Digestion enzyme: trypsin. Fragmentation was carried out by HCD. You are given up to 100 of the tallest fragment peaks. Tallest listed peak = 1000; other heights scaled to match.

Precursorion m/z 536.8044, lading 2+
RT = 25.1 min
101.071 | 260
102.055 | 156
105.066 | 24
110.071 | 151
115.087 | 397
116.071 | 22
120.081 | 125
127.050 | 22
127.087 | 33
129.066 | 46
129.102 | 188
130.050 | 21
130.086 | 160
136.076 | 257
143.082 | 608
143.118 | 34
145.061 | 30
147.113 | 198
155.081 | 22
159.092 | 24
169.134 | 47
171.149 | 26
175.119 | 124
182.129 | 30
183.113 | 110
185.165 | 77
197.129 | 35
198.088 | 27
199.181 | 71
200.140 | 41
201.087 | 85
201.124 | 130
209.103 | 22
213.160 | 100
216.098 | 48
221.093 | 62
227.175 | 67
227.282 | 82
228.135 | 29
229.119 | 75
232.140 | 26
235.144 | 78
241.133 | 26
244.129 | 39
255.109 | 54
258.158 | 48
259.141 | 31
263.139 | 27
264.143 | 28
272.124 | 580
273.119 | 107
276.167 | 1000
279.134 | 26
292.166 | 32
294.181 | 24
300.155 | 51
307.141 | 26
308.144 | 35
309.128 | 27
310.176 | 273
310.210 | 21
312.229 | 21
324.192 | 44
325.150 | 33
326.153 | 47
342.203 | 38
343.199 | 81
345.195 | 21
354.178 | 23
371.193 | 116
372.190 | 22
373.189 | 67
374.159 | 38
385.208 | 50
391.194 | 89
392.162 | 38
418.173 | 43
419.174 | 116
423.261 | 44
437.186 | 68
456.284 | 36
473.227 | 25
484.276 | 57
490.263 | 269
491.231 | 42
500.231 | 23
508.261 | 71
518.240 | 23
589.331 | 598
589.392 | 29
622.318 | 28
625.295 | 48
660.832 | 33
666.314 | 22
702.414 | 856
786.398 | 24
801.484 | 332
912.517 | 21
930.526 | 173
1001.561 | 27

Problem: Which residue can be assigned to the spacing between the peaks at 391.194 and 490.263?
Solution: A residue mass of 99.068, that of valine (V), matches the observed gap of 99.069.

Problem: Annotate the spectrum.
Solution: 175.119 (y1) | 276.167 (y2) | 391.194 (y3) | 490.263 (y4) | 589.331 (y5) | 702.414 (y6) | 801.484 (y7) | 930.526 (y8) | 1001.561 (y9) | 143.082 (b2) | 272.124 (b3) | 371.193 (b4) | 484.276 (b5) | 258.158 (y2-H2O) | 259.141 (y2-NH3) | 343.199 (y6-NH3^2) | 912.517 (y8-H2O) | 115.087 (a2) | 244.129 (a3) | 456.284 (a5) | 185.165 (int. VL-CO) | 201.087 (int. AE) | 201.124 (int. EV-CO) | 213.160 (int. VL) | 229.119 (int. EV) | 300.155 (int. AEV) | 312.229 (int. VLV) | 324.192 (int. EVL-H2O) | 342.203 (int. EVL) | 102.055 (Imm-E)

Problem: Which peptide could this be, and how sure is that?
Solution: AAEVLVVDTR
Posterior probability: 99%

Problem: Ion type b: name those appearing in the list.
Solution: b2, b3, b4 and b5.

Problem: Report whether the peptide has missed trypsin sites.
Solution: Count: 0.

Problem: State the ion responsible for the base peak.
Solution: That peak, m/z 276.167, is y2: the last 2 residues (TR), charge 1+.